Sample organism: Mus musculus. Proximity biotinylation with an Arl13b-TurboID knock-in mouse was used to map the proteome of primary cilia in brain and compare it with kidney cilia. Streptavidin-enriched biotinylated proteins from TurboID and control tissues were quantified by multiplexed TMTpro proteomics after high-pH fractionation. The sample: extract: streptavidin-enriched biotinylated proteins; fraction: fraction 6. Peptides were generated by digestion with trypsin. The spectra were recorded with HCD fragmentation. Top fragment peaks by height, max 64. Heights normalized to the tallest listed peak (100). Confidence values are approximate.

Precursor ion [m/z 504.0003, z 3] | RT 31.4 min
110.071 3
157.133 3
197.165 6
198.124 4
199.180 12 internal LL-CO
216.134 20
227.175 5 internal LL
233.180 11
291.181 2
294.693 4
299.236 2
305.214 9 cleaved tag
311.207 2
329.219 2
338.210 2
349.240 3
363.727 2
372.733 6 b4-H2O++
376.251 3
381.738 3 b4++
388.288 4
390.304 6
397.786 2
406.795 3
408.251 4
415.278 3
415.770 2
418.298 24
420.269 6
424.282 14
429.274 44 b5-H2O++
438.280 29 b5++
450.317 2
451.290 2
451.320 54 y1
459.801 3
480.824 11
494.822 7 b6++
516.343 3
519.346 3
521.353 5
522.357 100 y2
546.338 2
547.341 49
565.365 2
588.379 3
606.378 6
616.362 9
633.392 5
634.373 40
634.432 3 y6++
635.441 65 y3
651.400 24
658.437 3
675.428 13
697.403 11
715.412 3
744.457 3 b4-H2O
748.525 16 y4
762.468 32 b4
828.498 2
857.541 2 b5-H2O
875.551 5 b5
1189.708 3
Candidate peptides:
* IESK[+304.2071]LLAK[+304.2071] (confidence 0.98)
PTMs: a TMTpro tag on K4 and a TMTpro tag on K8 | Precursor mass error: +0.2 ppm | Intensity explained: 53% | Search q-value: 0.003 | Stretches of unproven order: I1-E2, S3-K4